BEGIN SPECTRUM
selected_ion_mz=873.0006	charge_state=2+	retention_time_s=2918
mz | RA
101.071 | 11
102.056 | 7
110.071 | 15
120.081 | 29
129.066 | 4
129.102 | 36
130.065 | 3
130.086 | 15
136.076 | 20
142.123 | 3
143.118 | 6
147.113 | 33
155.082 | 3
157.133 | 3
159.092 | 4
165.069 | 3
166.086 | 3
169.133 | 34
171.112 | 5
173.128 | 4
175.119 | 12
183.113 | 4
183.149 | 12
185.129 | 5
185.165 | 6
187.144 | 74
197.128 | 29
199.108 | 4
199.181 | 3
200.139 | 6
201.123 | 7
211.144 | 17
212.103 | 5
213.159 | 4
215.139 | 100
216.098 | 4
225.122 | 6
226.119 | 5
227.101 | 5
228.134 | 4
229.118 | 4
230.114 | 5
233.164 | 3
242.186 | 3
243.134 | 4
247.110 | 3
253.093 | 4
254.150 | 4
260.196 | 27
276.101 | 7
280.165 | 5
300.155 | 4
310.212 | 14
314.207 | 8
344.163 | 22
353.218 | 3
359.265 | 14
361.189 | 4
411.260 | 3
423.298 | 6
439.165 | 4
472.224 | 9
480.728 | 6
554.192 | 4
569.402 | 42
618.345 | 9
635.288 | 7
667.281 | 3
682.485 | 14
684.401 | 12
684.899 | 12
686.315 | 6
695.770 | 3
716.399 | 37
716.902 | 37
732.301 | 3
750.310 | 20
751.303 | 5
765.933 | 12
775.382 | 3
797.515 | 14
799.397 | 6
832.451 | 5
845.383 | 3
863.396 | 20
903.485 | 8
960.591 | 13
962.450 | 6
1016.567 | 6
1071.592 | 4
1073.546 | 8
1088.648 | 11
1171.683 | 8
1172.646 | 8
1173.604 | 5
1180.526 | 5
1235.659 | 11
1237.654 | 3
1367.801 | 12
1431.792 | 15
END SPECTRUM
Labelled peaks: 147.113 y1 +K, 260.196 y2 +I, 359.265 y3 +V, 569.402 y5 +PI, 682.485 y6 +I, 797.515 y7 +D, 1235.659 y10 +M[Oxidation]QY, 1431.792 y12 +PV, 716.399 y12(2+), 765.933 y13(2+) +V, 215.139 b2 +TI, 314.207 b3 +V, 411.260 b4 +P, 129.102 y1-H2O, 130.086 y1-NH3, 242.186 y2-H2O, 1367.801 y12-CH4SO, 684.401 y12-CH4SO(2+), 197.128 b2-H2O, 187.144 a2, 183.149 IP-CO internal, 185.165 IV-CO internal, 201.123 DI-CO internal, 211.144 IP internal, 213.159 IV internal, 229.118 DI internal, 247.110 VM[Oxidation] internal, 276.101 M[Oxidation]Q internal, 310.212 IVP internal, 344.163 PVM[Oxidation] internal, 423.298 IPIV internal, 439.165 M[Oxidation]QY internal, 472.224 PVM[Oxidation]Q internal, 554.192 M[Oxidation]QYD internal, 635.288 PVM[Oxidation]QY internal, 750.310 PVM[Oxidation]QYD internal, 101.071 imm(Q), 136.076 imm(Y), 684.899 y12-CH4SO(2+) 13C, 716.902 y12(2+) 13C
Proposed peptide: TIVPVM[Oxidation]QYDIPIVIK (prob. 99%)
Chemical formula: C82H137N17O22S; Theoretical neutral mass: 1743.9845 Da; Bonds covered: 10 of 14; Neutral mass: 1743.987 Da; Order taken from the database: T1-I2, M6-Y8, P11-I12

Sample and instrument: The biological material was derived from Nicotiana benthamiana. Sample conditions: material: leaf GFP affinity capture eluate; extract: GFP-Trap pull-down, in-gel trypsin digest. Enzymatic digestion was performed using trypsin. Recorded on Q Exactive.